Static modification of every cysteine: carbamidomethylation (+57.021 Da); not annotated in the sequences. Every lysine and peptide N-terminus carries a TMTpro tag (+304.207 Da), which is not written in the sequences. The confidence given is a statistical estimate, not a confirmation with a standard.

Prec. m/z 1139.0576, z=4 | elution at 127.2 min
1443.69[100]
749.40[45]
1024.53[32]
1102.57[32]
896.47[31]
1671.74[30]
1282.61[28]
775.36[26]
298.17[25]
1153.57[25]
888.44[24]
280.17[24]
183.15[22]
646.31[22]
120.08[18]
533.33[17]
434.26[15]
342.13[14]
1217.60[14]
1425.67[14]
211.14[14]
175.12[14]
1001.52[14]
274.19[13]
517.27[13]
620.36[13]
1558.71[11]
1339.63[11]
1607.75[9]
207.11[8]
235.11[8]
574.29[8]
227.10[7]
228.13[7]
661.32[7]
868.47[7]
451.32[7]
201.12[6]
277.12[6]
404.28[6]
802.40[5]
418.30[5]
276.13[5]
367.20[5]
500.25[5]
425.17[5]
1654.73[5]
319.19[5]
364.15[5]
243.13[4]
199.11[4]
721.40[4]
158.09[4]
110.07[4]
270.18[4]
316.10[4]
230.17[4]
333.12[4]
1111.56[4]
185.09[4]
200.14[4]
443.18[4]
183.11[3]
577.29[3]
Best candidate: EVSEFQEEGM(+15.99)NAINLPLSPISFELDPEDTLLEENEVR (confidence 99%)
Modified residues: oxidation on M10
Matched intensity: 92%
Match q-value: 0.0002
Protein: Alpha-parvin (Parva, Q9EPC1)
Organism: Mus musculus
Measured neutral mass: 4552.201 Da
Stretches of unproven order: M10-A12, I13-L24, P26-E27, N34-E35
Peak assignments: 1443.69 [y12], 749.40 [b4], 1024.53 [b6], 1102.57 [y9], 896.47 [b5], 1671.74 [b12], 1282.61 [b8], 775.36 [y6], 298.17 [int(PLS)], 1153.57 [b7], 888.44 [y7], 280.17 [int(PLS-H2O)], 183.15 [int(LP-CO)], 646.31 [y5], 120.08 [F immonium], 533.33 [b2], 434.26 [b1], 342.13 [int(DPE)], 1217.60 [y10], 1425.67 [y12-H2O], 211.14 [int(LP)], 175.12 [y1], 1001.52 [y8], 274.19 [y2], 517.27 [y4], 620.36 [b3], 1558.71 [y13], 1339.63 [b9], 1607.75 [b12-CH4SO], 207.11 [int(SF-CO)], 235.11 [int(SF)], 574.29 [int(PISFE)], 227.10 [int(PE)], 228.13 [int(IN)], 868.47 [a5], 201.12 [int(LS)], 277.12 [int(EF)], 276.13 [int(FQ)], 500.25 [y4-NH3], 1654.73 [b12-NH3], 364.15 [int(SEF)], 243.13 [int(EL)], 199.11 [int(PE-CO)], 721.40 [a4], 158.09 [y1-NH3], 333.12 [int(M(+15.99)NA)], 185.09 [int(SP)], 200.14 [int(IN-CO)], 443.18 [int(PEDT)], 183.11 [int(LS-H2O)]

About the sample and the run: organism=Mus musculus. Conditions of this sample: material: chondrocytes; extract: total protein (unenriched); fraction: 03. Protein digestion was performed with trypsin. Acquisition was done on Orbitrap Fusion Lumos.